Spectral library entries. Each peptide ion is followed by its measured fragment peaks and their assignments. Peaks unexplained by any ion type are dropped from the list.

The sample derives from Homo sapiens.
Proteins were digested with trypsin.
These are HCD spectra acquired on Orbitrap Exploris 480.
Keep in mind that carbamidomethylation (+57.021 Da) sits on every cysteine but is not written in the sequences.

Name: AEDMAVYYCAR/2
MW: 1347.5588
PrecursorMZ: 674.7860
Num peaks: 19
143.1173 41 internal-AV-CO
171.1119 13 internal-AV
173.0913 22 a2
175.1184 10 y1
201.0861 22 b2
245.0753 8 internal-ED
247.0748 8 internal-DM
316.1127 59 b3
318.1104 16 internal-DMA
389.1543 6 y3-NH3
406.1852 9 y3
447.1533 7 b4
518.1883 11 b5
569.2487 30 y4
732.3098 100 y5
831.3783 78 y6
902.4151 61 y7
1033.4554 17 y8
1148.4832 35 y9
Probability: 0.99

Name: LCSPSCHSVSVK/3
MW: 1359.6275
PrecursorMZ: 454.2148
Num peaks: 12
110.0707 31 imm. H
129.1017 100 y1-H2O
130.0858 32 y1-NH3
147.1121 31 y1
246.1804 6 y2
274.1211 5 b2
452.2177 33 y8++
500.7441 17 y9++
544.2623 20 y10++
624.2769 8 y11++
903.4203 14 y8
1000.4696 8 y9
Probability: 0.99

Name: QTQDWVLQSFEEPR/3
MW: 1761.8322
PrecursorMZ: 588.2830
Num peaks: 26
120.0801 26 imm. F
159.0898 8 imm. W
242.1489 20 internal-LQ
255.1424 6 y2-NH3
272.1700 47 y2
401.2149 9 y3
437.7058 17 y7-H2O++
455.1837 5 b4-H2O
456.1729 10 b4-NH3
473.1941 7 b4
530.2547 40 y4
631.2812 9 a5
641.2665 13 b5-H2O
642.2549 17 b5-NH3
659.2749 23 b5
677.3233 38 y5
730.3474 8 a6
740.3366 20 b6-H2O
758.3446 36 b6
764.3539 100 y6
853.4127 7 b7-H2O
871.4346 5 b7
874.4110 13 y7-H2O
875.3922 24 y7-NH3
892.4097 51 y7
1005.5013 19 y8
Probability: 0.99

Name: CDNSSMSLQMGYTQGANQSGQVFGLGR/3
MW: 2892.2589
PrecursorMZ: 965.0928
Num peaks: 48
136.0756 31 imm. Y
175.1191 12 y1
230.1138 12 internal-TQ
232.1403 82 y2
243.1084 9 internal-NQ
276.0628 18 b2
287.1324 7 internal-TQG
345.2231 13 y3
390.1069 19 b3
402.2458 75 y4
477.1387 18 b4
546.1620 13 b5-H2O
549.3130 92 y5
564.1718 7 b5
648.3837 43 y6
677.1992 12 b6-H2O
678.1899 9 b6-NH3
695.2041 8 b6
700.8500 11 y14-H2O++
709.8657 6 y14++
760.3807 11 y15++
765.2200 7 b7-NH3
776.4431 12 y7
782.2420 14 b7
833.4648 68 y8
877.3195 9 b8-H2O
878.2964 9 b8-NH3
895.3214 8 b8
920.4954 100 y9
991.4489 6 y19-NH3++
1005.3722 15 b9-H2O
1006.3571 14 b9-NH3
1023.3848 23 b9
1031.5317 12 y10-NH3
1048.5551 39 y10
1136.4106 8 b10-H2O
1137.3994 11 b10-NH3
1145.5598 7 y11-NH3
1154.4152 14 b10
1162.5952 57 y11
1194.4072 9 b11-NH3
1211.4524 12 b11
1233.6265 19 y12
1273.6265 15 y13-NH3
1290.6476 85 y13
1401.6938 14 y14-NH3
1418.6918 33 y14
1519.7533 21 y15
Probability: 0.99

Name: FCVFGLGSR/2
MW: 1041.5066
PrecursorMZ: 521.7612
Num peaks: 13
120.0805 55 imm. F
133.0434 5 imm. C(cam)
175.1191 5 y1
232.1128 9 internal-CV-CO
260.1062 6 internal-CV
280.1110 12 a2
308.1055 39 b2
319.1709 8 y3
407.1763 7 b3
489.2768 32 y5
636.3454 87 y6
735.4139 100 y7
895.4399 25 y8
Probability: 0.99

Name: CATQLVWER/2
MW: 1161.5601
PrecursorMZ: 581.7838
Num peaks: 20
133.0421 19 a1
175.1177 22 y1
204.0795 53 a2
230.1117 9 internal-TQ
232.0741 44 b2
304.1605 13 y2
315.1100 8 b3-H2O
333.1191 23 b3
443.1725 8 b4-H2O
461.1814 7 b4
490.2390 45 y3
556.2520 6 b5-H2O
572.7762 17 precursor-H2O++
589.3065 59 y4
702.3922 61 y5
813.4323 7 y6-NH3
830.4495 49 y6
914.4716 6 y7-NH3
931.4921 100 y7
1002.5267 15 y8
Probability: 0.99